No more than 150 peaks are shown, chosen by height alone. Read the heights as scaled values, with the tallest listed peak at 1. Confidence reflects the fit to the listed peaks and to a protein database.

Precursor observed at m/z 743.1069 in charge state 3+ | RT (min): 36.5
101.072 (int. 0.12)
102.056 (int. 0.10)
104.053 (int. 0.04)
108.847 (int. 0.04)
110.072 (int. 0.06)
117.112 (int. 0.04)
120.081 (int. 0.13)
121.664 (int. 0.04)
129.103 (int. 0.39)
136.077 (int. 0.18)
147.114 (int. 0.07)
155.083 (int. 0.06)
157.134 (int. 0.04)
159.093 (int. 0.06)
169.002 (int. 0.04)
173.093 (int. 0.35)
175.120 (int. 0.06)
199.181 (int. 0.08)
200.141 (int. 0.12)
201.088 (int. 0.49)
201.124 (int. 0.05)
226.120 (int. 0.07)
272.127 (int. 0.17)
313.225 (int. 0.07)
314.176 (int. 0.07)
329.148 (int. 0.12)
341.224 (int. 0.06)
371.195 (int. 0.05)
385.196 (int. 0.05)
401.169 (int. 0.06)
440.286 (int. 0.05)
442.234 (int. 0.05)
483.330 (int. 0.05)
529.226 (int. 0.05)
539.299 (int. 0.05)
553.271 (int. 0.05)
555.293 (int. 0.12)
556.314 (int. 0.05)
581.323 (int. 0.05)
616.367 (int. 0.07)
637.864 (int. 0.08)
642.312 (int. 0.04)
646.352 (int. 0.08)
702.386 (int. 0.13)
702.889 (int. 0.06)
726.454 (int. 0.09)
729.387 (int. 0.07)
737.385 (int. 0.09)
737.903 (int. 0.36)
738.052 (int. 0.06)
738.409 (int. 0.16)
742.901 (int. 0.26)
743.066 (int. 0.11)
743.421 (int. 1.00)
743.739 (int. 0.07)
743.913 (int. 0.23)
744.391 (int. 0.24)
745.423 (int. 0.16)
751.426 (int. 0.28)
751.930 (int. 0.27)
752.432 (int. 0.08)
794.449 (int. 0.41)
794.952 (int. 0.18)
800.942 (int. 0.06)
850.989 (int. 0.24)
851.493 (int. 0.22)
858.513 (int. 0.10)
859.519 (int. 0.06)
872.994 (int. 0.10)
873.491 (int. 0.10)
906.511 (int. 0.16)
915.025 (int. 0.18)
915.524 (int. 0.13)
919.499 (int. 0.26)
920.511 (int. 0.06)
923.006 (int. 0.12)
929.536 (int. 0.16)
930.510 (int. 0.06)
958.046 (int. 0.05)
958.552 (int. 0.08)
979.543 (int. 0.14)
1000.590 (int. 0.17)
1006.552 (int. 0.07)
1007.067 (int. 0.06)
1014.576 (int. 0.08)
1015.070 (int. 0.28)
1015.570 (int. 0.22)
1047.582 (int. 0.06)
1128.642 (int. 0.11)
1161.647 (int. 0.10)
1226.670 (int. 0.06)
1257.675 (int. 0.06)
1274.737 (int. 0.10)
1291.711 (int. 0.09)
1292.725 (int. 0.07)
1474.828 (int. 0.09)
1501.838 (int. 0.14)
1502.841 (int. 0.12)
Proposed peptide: AKIAVGSVPIYQAAIEAIEKR
Chance of being right: 0.99
Modifications: none
Calculated monoisotopic mass: 2226.2736 Da
Precursor mass error: +11.3 ppm
Intensity explained: 26%
Bonds covered: 13 of 20
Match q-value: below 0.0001
Protein: Phosphomethylpyrimidine synthase (DEACI_0775, A0A8S0Y1Z0)
Protein positions: 117-137
Residues the ladder does not order: A1-K2, A4-V5, G6-S7, P9-I10, A17-K20
Matched peaks:
175.120  y1
616.367  y5
745.423  y6
858.513  y7
929.536  y8
1000.590  y9
1128.642  y10
1291.711  y11
646.352  y11 2+
1501.838  y13
751.426  y13 2+
800.942  y14 2+
872.994  y16 2+
958.046  y18 2+
1014.576  y19 2+
200.141  b2
313.225  b3
483.330  b5
726.454  b8
556.314  y10-NH3 2+
101.072  immonium Q
102.056  immonium E
136.077  immonium Y
751.930  y13 2+ 13C
752.432  y13 2+ 13C2
859.519  y7 13C
873.491  y16 2+ 13C
958.552  y18 2+ 13C
1292.725  y11 13C
1502.841  y13 13C
Another precursor seems to contribute: AEAEQIIAELNKGANFAQLAK/3 at m/z 743.74, with y1 147.114, b2 201.088, b3 272.127, b4 401.169, b5 529.226, b6 642.312, y9 919.499, y11 1161.647

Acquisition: Source species: Acididesulfobacillus acetoxydans. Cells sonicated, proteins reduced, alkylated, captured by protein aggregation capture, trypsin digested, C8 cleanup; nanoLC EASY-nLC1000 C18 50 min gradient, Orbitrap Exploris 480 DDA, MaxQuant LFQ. Sample details: strain: DSM 29876; material: cells; medium: anoxic basal medium with glycerol and yeast extract; time: mid-exponential phase; treatment: nitrate as electron acceptor (20 mM nitrate). For digestion, trypsin was used. Instrument: Orbitrap Exploris 480; fragmentation: HCD.